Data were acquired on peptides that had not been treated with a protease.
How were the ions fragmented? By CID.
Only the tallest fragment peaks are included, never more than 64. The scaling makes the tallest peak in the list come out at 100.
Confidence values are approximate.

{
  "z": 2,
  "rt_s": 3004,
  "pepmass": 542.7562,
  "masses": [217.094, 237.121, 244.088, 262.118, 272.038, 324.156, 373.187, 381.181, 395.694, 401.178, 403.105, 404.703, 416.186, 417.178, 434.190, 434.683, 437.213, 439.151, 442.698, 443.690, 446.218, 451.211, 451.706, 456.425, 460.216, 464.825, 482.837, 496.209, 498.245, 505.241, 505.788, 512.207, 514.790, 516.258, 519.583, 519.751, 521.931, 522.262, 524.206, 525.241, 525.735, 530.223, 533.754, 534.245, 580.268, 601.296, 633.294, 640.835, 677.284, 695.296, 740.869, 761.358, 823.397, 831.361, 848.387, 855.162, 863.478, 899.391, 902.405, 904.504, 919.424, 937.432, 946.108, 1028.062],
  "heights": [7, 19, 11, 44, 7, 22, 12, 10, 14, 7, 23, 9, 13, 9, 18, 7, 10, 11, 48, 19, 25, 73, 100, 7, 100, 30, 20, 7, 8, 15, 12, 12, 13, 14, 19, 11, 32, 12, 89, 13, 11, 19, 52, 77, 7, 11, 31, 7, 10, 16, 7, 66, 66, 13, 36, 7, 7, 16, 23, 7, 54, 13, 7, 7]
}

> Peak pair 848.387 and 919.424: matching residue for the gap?
Delta = 71.037; match: alanine (A) (residue mass 71.037).

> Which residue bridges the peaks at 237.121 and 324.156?
The gap amounts to 87.035; the matching residue is serine (S) at residue mass 87.032.

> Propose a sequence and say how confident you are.
FNKDQQSAF [0.99]

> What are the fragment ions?
237.121 is y(2)+, 262.118 is b(2)+, 324.156 is y(3)+, 373.187 is b(3)-NH3+, 381.181 is b(6)++, 416.186 is b(7)-NH3++, 451.211 is b(8)-H2O++, 451.706 is b(8)-NH3++, 460.216 is b(8)++, 505.241 is b(4)+, 533.754 is p-H2O++, 534.245 is p-NH3++, 580.268 is y(5)+, 633.294 is b(5)+, 677.284 is y(6)-H2O+, 695.296 is y(6)+, 761.358 is b(6)+, 823.397 is y(7)+, 831.361 is b(7)-NH3+, 848.387 is b(7)+, 902.405 is b(8)-NH3+, 919.424 is b(8)+, 937.432 is y(8)+

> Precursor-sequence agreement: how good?
The error is -0.6 ppm relative to the theoretical m/z of 542.7565.

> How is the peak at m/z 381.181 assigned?
The peak at m/z 381.181 is the ion b(6)++, which here means the first 6 residues (FNKDQQ), charge 2+.

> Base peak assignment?
m/z 460.216 is labelled b(8)++, which refers to the first 8 residues (FNKDQQSA), charge 2+.